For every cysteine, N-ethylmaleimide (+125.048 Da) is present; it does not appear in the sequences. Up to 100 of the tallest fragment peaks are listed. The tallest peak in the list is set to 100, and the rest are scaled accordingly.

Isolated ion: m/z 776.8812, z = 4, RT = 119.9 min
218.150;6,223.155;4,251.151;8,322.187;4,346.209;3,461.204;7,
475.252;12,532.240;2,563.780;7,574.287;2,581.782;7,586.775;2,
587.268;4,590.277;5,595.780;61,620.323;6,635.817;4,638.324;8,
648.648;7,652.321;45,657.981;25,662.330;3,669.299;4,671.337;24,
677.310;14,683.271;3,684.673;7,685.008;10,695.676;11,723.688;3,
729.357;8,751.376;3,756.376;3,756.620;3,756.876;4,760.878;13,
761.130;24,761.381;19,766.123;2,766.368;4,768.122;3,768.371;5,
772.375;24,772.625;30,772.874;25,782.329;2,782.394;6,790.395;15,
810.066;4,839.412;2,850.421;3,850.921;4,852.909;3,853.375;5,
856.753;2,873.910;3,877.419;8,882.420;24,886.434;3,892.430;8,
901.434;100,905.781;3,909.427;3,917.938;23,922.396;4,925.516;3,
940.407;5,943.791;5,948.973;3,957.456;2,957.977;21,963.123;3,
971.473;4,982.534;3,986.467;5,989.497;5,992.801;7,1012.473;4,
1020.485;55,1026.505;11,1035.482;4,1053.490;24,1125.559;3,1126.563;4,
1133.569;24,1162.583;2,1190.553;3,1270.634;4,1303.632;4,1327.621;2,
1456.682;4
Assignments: {"y2+": 218.15, "y3+": 346.21, "y4+": 475.25, "y5+": 590.28, "y6+": 677.31, "y7+": 790.40, "y9+": 1020.49, "y10+": 1133.57, "y11+": 1270.63, "y11++": 635.82, "y12++": 671.34, "y13+": 1456.68, "y15++": 852.91, "y16++": 901.43, "y17++": 957.98, "y18++": 1026.51, "y18+++": 684.67, "y20++": 1126.56, "y25+++": 943.79, "y26+++": 992.80, "b5+": 683.27, "b7+": 853.38, "b8+": 940.41, "b9+": 1053.49, "b10+": 1190.55, "b10++": 595.78, "b11+": 1303.63, "b11++": 652.32, "b13++": 751.38, "b15++": 882.42, "b16++": 917.94, "b17++": 986.47, "b17+++": 657.98, "b18+++": 695.68, "b19+++": 729.36, "b20+++": 772.38, "b21+++": 810.07, "b23+++": 877.42, "b25+++": 963.12, "y12-H2O++": 662.33, "y16-H2O++": 892.43, "y17-H2O++": 948.97, "b8-H2O+": 922.40, "b9-CH4SO+": 989.50, "b9-H2O+": 1035.48, "b10-H2O++": 586.78, "b10-NH3++": 587.27, "b15-NH3++": 873.91, "b16-NH3++": 909.43, "precursor-CH4SO++++": 760.88, "precursor-NH3++++": 772.63, "internal-LH-CO": 223.16, "internal-LH": 251.15, "internal-AHL": 322.19, "internal-PTFD": 461.20, "internal-PTFDA": 532.24, "internal-PTFDAH": 669.30, "y18+++ isotope": 685.01, "precursor-CH4SO++++ isotope": 761.13, "precursor-CH4SO++++ 2nd isotope": 761.38, "precursor-NH3++++ isotope": 772.87}
Proposed peptide: KM[Oxidation]DEYVASLHLPTFDAHLTELSDEQAK, very strong
PTMs: oxidation on M2
Error: +4.8 ppm
Bonds covered: 22 of 26
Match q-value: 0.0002
Protein: Adenosylhomocysteinase-like 1 (AhcyL1, Q9VZX9)
Species: Drosophila melanogaster
Precursor neutral mass: 3103.496 Da
Residues the ladder does not order: D3-Y5, V6-A7, A26-K27

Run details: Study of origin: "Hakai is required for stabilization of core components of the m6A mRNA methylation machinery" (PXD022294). Sample: Drosophila melanogaster. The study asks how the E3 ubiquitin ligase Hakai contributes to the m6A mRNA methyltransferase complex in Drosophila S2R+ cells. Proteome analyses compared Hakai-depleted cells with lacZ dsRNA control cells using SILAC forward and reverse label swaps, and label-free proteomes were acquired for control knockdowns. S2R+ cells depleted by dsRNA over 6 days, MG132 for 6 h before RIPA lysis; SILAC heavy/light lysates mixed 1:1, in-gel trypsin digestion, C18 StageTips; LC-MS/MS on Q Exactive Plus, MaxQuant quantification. Experimental condition: strain: S2R+; material: cells; silac mix: Hakai knockdown (heavy) vs lacZ control knockdown (light), forward. Proteolysis was carried out with trypsin. Instrument and fragmentation method: Q Exactive Plus, HCD.